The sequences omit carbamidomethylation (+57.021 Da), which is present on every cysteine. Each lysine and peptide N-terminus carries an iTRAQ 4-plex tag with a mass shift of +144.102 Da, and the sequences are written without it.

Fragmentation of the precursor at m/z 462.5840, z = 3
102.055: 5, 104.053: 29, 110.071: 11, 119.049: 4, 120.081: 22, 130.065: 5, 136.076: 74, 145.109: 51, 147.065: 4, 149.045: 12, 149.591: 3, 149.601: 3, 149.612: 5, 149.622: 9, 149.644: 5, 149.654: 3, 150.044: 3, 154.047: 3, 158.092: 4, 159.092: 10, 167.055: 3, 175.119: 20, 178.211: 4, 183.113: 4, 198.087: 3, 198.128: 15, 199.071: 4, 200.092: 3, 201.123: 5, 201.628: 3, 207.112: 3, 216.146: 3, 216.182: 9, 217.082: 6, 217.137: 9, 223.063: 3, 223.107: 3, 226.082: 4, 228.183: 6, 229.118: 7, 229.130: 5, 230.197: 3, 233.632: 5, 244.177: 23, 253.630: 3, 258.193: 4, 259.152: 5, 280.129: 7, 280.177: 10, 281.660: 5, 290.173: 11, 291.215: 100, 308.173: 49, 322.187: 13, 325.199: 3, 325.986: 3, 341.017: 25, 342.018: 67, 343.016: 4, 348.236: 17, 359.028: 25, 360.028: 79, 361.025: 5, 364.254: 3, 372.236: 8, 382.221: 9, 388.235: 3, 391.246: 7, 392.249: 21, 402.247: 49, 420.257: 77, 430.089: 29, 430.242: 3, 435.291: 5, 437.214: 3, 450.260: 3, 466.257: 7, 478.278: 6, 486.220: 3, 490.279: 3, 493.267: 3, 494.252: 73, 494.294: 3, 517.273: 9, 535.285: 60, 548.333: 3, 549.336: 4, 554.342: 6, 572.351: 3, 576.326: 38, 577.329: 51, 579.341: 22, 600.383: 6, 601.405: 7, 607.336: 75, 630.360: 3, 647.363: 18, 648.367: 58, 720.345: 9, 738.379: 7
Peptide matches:
1. YWLMLDEK, 99%
Modified residues: only the fixed ones
Elemental formula: C60[13C]6H100N12[15N]2O16S
Precursor mass error: -0.2 ppm
Explained intensity: 51%
Backbone bonds with an ion: 7 of 7
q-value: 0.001
Organism: Mus musculus
Residues the ladder does not order: none
Annotation: y1+ +K (291.215), y2+ +E (420.257), y3+ +D (535.285), y4+ +L (648.367), b1+ +Y (308.173), b2+ +W (494.252), b3+ +L (607.336), b4+ +M (738.379), y2-H2O+ (402.247), y2-H2O++ (201.628), y3-H2O+ (517.273), y4-H2O+ (630.360), a1+ (280.177), a2+ (466.257), a3+ (579.341), LD-CO internal (201.123), LD internal (229.118), immonium E (102.055), immonium M (104.053), immonium Y (136.076), immonium W (159.092), tag ion (145.109)

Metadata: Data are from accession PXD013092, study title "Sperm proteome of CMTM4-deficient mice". The sample was sourced from Mus musculus. The sample: material: sperm; itraq mix: Cmtm4 knockout and wild type. Protease used: trypsin. For these measurements the instrument was Q Exactive.